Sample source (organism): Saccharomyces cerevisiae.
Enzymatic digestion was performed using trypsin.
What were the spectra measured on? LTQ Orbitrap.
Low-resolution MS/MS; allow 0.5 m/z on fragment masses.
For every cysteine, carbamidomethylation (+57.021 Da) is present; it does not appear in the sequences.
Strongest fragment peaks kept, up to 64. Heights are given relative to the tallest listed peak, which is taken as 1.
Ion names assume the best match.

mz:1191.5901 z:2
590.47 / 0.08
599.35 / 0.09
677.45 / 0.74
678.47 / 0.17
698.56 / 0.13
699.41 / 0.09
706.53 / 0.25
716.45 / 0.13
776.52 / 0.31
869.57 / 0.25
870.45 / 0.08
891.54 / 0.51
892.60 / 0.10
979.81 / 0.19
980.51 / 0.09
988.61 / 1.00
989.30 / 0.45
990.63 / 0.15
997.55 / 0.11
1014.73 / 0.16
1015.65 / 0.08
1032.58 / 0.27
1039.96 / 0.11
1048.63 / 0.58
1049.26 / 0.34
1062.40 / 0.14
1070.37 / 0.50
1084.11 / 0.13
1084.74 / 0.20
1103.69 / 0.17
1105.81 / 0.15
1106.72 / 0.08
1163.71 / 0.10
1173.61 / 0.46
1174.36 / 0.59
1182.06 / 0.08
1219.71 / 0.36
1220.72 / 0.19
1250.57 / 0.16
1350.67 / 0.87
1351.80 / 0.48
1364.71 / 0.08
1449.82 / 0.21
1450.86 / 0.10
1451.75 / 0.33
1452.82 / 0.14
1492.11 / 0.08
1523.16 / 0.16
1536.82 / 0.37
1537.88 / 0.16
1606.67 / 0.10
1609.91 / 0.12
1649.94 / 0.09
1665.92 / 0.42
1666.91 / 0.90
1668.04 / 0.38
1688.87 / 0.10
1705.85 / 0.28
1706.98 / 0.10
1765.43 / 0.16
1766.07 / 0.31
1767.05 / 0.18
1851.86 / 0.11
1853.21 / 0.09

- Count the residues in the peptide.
  Its length is 21 residues.

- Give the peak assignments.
  b5-H2O (599.35) | b6-H2O (698.56) | b6 (716.45) | y18-H2O(2+) (979.81) | y8 (988.61) | y19(2+) (1070.37) | y9 (1103.69) | y10 (1250.57) | y11 (1364.71) | y12 (1451.75) | y12 iso1 (1452.82) | y14 (1609.91) | y15-NH3 (1649.94) | y15 (1666.91) | y15 iso1 (1668.04) | y16 (1766.07) | y16 iso1 (1767.05)

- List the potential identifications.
  1. ENYPIVGSASNFDLYFNNAIK[Label:13C(6)], probability 98%

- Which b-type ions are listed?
  b6.